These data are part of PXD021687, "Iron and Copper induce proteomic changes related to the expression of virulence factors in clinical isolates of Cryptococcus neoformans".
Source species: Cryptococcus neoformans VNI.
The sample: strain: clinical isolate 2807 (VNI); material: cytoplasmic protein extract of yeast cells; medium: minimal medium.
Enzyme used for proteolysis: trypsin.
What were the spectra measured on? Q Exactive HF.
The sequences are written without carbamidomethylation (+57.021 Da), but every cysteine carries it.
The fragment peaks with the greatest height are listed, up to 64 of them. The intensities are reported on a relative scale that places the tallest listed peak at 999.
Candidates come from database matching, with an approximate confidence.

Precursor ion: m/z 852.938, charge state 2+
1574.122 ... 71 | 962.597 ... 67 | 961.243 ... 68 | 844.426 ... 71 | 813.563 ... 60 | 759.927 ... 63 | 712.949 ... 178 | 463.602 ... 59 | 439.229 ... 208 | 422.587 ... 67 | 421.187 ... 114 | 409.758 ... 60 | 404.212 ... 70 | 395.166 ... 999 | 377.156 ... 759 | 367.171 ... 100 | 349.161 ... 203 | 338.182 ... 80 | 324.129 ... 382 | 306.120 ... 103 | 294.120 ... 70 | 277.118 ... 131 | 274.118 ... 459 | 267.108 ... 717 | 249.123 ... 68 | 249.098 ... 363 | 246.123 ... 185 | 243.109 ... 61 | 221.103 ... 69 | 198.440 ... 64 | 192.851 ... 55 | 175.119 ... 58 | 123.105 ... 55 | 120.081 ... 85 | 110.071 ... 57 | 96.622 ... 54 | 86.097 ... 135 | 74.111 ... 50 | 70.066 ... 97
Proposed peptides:
1. EHGAPNVSTFLITYR	fairly high, 90%
Modifications: none | Cleavages seen: 6 of 14 | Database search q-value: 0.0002 | Source protein: Large subunit ribosomal protein L21e (CNAG_02330, J9VSC4) | Species: Cryptococcus neoformans | Residues whose order the peaks leave open: E1-H2, P5-I12
Peak annotations: imm(P) at 70.066, imm(L/I) at 86.097, imm(H) at 110.071, imm(F) at 120.081, y1 at 175.119, b2-H2O at 249.098, internal-TF at 249.123, b2 at 267.108, b3-H2O at 306.120, b3 at 324.129, y2 at 338.182, a4 at 367.171, b4-H2O at 377.156, b4 at 395.166, y3 at 439.229, precursor-NH3++ at 844.426